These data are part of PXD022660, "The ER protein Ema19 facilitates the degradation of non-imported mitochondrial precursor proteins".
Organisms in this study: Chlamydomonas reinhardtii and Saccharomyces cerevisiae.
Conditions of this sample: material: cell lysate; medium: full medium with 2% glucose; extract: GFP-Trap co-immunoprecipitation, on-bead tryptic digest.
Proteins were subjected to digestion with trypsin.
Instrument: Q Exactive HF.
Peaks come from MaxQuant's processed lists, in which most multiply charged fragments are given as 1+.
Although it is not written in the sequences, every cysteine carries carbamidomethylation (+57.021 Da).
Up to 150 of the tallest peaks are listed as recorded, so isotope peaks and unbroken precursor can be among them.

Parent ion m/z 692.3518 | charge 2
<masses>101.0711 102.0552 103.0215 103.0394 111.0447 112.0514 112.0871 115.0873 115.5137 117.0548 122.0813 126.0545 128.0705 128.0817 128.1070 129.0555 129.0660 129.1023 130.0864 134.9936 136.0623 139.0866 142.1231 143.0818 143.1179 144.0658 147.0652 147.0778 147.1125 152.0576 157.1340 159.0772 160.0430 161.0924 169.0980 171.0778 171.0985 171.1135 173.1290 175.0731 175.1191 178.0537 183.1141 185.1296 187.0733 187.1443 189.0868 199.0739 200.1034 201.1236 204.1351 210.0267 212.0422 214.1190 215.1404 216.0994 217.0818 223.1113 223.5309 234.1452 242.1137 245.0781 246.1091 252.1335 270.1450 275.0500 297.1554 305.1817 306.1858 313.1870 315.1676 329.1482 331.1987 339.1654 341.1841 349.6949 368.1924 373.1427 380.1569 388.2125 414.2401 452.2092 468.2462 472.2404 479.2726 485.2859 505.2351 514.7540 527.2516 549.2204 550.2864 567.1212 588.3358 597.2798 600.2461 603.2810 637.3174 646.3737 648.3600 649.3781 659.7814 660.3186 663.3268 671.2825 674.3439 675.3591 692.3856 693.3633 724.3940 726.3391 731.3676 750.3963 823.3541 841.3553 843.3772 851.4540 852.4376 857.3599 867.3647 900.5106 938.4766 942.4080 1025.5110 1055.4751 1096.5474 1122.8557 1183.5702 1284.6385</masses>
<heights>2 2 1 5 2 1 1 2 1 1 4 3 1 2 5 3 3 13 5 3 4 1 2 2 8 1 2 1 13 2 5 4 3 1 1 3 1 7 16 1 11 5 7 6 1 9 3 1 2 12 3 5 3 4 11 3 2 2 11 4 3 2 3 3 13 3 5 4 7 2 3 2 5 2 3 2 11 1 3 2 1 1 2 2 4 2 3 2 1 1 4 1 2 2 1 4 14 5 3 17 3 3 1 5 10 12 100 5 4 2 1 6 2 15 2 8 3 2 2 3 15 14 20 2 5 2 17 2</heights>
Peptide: VTSASSTISNTSTK, confident, 99%
Chemical formula: C55H98N16O25 | Mass error: +0.1 ppm | Protein match: General negative regulator of transcription subunit 3 (NOT3, P06102) | Protein positions: 417-430 | Organism: Saccharomyces cerevisiae | Observed mass: 1382.689 Da | Order taken from the database: N10-T13
Peaks accounted for: y10 (1025.5110), y12 (1183.5702), a2 (173.1290), y9 (938.4766), y6 (637.3174), y1-H2O (129.1023), y1 (147.1125), b3-H2O (270.1450), b2 (201.1236), y8 (851.4540), b2-H2O (183.1141), y7 (750.3963), y11 (1096.5474), internal ISN-H2O (297.1554), y1-NH3 (130.0864), y5 (550.2864), internal ISN (315.1676), b4-H2O (341.1841), internal SAS (246.1091), y13 (1284.6385)